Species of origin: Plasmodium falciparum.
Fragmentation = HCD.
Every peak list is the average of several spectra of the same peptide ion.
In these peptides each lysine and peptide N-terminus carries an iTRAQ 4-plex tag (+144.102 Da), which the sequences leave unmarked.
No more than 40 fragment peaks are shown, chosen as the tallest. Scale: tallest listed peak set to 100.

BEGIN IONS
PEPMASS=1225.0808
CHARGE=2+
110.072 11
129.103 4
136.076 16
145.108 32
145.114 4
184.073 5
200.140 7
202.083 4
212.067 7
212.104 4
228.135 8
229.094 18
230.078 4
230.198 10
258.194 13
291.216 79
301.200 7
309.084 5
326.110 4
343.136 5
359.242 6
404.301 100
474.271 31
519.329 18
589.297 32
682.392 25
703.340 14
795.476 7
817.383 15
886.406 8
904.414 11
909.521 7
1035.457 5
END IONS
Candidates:
  LTDDNNSMNNNYNIYDIK - 0.99
Formula: C98[13C]6H161N27[15N]2O37S | Calculated mass: 2448.1471 Da | Explained intensity: 91% | Cleavages seen: 14 of 17 | Order not shown by the fragments: N9-Y12
Ion assignments: imm. Y = 136.08, cleaved tag = 145.11, NS-H2O internal = 184.07, NI-CO internal = 200.14, NS internal = 202.08, NI internal = 228.14, NN internal = 229.09, DN internal = 230.08, a1+ = 230.20, b1+ = 258.19, y1+ = 291.22, NNN internal = 343.14, b2+ = 359.24, y2+ = 404.30, b3+ = 474.27, y3+ = 519.33, b4+ = 589.30, y4+ = 682.39, b5+ = 703.34, y5+ = 795.48, b6+ = 817.38, b7-H2O+ = 886.41, b7+ = 904.41, y6+ = 909.52, b8+ = 1035.46